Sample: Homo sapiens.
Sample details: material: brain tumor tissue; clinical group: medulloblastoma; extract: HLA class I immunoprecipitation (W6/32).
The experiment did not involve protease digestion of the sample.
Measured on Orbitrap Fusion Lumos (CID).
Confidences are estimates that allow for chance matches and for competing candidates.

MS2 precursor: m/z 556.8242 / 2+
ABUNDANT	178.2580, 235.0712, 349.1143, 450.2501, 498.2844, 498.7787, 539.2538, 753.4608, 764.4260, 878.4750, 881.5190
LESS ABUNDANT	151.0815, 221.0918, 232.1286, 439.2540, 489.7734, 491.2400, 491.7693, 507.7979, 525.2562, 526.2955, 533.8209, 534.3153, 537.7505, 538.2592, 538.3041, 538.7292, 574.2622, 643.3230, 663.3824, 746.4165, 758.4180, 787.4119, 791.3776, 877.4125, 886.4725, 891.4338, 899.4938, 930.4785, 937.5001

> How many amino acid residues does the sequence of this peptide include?
Residues: 9.

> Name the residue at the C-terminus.
Valine (V).

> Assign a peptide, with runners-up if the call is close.
ILQRELQNV
Assignment confidence: 0.99
Runners-up: none

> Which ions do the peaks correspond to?
881.5190 -> b7, 753.4608 -> b6, 498.2844 -> b8^2, 489.7734 -> b8-NH3^2, 232.1286 -> y2, 886.4725 -> y7, 491.7693 -> y8-NH3^2, 758.4180 -> y6